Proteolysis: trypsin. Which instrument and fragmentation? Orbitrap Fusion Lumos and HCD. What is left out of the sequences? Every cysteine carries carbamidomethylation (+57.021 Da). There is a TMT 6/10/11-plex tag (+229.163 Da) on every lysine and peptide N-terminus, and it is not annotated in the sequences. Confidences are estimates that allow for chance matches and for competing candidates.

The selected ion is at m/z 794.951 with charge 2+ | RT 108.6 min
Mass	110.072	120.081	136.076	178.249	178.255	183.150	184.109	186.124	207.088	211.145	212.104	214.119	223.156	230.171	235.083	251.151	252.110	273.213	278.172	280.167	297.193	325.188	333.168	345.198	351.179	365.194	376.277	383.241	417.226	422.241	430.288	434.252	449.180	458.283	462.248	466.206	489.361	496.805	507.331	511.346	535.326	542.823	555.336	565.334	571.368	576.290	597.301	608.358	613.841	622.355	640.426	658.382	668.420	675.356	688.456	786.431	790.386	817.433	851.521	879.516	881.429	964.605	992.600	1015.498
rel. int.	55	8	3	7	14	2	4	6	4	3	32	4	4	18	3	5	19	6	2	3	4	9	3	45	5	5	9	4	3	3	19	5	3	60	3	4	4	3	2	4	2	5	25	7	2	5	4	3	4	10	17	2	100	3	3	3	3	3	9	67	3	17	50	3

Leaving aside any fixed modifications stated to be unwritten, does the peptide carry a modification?
Negative.

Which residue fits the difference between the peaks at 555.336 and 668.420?
The difference is 113.084, which corresponds to leucine or isoleucine (L/I), residue mass 113.084.

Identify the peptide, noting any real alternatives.
DIPLPNLHNVDL [0.99]

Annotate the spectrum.
y5 = 597.301, b1 = 345.198, b2 = 458.283, b3 = 555.336, b4 = 668.420, b6 = 879.516, b7 = 992.600, b8(2+) = 565.334, b9(2+) = 622.355, b9-NH3(2+) = 613.841, a2 = 430.288, a4 = 640.426, a6 = 851.521, a7 = 964.605, prec-NH3(2+) = 786.431, int(IP-CO) = 183.150, int(PN-CO) = 184.109, int(NV-CO) = 186.124, int(IP) = 211.145, int(PN) = 212.104, int(NV) = 214.119, int(LH-CO) = 223.156, int(LH) = 251.151, int(HN) = 252.110, int(LPN) = 325.188, int(HNV) = 351.179, int(NLH) = 365.194, int(PLPN) = 422.241, int(PNLH) = 462.248, int(HNVD) = 466.206, int(PLPNL) = 535.326, int(PNLHN) = 576.290, int(PNLHNV) = 675.356, immonium H = 110.072, whole tag = 230.171

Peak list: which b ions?
b1, b2, b3, b4, b6, b7, b8 and b9.

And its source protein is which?
Colicin V production protein (Dhaf_4939, B8G0J7), residues 252 to 263.

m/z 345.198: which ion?
The m/z 345.198 peak is b1, meaning the first residue (D), charge 1+.